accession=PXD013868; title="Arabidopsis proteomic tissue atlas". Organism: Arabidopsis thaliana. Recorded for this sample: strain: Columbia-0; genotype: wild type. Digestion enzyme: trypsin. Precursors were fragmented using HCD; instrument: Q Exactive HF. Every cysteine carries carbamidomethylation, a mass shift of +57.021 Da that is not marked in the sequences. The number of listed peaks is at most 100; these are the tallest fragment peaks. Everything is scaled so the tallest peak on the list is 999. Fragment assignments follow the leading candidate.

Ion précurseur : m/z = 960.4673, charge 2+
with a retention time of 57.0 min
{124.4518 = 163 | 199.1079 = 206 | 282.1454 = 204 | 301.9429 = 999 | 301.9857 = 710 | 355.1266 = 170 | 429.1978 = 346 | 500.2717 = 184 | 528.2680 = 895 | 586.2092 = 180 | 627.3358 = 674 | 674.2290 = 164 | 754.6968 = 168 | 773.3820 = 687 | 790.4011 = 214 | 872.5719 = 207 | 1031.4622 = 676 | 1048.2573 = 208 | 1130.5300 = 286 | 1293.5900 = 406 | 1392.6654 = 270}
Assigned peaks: y7 at 773.3820, y9 +EE at 1031.4622, y10 +V at 1130.5300, y11 +Y at 1293.5900, y12 +V at 1392.6654, b2 +PT at 199.1079, b4 +TE at 429.1978, b5 +V at 528.2680, b6 +V at 627.3358, b7 +Y at 790.4011, b3-H2O at 282.1454, a5 at 500.2717
Ranking:
- PTTEVVYVEEPNQDTAK: probable
Calculated monoisotopic mass: 1918.9160 Da
Mass error: +2.1 ppm
Matched intensity: 63%
Peptide ends: one end was not made by the enzyme